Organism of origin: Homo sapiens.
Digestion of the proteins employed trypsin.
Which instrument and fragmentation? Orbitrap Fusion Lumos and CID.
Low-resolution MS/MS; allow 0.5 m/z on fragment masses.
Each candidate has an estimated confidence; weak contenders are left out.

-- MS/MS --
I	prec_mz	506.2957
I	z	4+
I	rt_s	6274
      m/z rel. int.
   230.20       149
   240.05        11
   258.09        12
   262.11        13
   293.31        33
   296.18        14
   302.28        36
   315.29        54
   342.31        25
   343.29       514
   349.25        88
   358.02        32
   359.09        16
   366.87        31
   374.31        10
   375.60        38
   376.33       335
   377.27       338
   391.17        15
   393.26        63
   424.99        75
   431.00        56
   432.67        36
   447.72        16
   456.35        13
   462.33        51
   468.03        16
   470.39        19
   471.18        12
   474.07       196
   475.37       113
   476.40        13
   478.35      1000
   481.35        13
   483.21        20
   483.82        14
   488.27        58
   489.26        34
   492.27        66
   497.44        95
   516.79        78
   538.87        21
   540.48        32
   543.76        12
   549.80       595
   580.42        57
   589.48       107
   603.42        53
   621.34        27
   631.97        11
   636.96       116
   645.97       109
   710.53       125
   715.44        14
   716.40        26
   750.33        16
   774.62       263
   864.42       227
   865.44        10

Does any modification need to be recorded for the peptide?
Reportable modification: yes; a TMT 6/10/11-plex tag on the N-terminus and a TMT 6/10/11-plex tag on K14.

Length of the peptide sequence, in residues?
It has 14 residues.

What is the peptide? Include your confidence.
1. (+229.16)-HAPDVVLDTLEQVK(+229.16) (99%)

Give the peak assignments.
376.33 -> y1, 774.62 -> b12++, 474.07 -> y6++, 710.53 -> b11++, 636.96 -> b10-H2O++, 475.37 -> y2, 645.97 -> b10++, 589.48 -> b9++, 424.99 -> b6++, 603.42 -> y3, 302.28 -> y3++, 538.87 -> b8++, 476.40 -> y2 isotope

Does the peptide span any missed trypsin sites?
No site was missed.

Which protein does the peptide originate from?
SLIT-ROBO Rho GTPase-activating protein 1 (SRGAP1, Q7Z6B7), residues 984 to 997.

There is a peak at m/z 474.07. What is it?
m/z 474.07 is y6++: the last 6 residues (TLEQVK), charge 2+.